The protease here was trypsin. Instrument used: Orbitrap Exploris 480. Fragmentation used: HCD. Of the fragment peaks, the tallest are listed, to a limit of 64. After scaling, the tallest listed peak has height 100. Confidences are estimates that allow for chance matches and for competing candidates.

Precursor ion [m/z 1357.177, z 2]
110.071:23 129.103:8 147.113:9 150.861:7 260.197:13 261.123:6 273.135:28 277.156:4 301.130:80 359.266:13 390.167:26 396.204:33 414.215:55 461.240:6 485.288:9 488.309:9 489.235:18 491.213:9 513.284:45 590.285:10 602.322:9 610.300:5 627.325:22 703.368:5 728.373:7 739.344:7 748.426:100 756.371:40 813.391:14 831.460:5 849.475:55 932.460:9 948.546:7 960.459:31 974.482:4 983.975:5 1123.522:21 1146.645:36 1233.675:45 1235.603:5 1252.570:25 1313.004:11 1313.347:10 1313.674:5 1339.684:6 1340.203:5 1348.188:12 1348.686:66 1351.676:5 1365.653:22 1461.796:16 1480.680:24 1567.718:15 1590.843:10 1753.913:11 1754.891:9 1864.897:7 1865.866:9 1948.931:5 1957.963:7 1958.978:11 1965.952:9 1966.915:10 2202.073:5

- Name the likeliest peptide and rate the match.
  HYIVNEGFYEIDSPTVTPYEVLK
How sure: almost certain, 99%

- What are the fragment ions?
  748.426 → y6
301.130 → b2
414.215 → b3
849.475 → y7
1233.675 → y11
513.284 → b4
756.371 → b6
1146.645 → y10
396.204 → b3-H2O
960.459 → b8
273.135 → a2
390.167 → internal-PYE
1252.570 → b10
1480.680 → b12
110.071 → immonium H
627.325 → b5
1365.653 → b11
1123.522 → b9
489.235 → internal-PYEV
1461.796 → y13
1567.718 → b13
813.391 → b7
359.266 → y3
260.197 → y2
1590.843 → y14
488.309 → y4
485.288 → a4
932.460 → a8
491.213 → internal-TPYE
147.113 → y1
602.322 → internal-PYEVL
129.103 → y1-H2O
739.344 → b6-NH3
1864.897 → b16
728.373 → a6
948.546 → y8
461.240 → internal-VTPY
261.123 → internal-PY
610.300 → b5-NH3
831.460 → y7-H2O
277.156 → internal-YI

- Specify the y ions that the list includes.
  y1, y2, y3, y4, y6, y7, y8, y10, y11, y13 and y14.

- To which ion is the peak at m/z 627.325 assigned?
  The signal at m/z 627.325 is annotated b5: the first 5 residues (HYIVN), charge 1+.

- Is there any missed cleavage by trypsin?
  No.

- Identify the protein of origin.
  Glycine--tRNA ligase (glyS, Q6M0Q7, Methanococcus maripaludis), residues 51 to 73.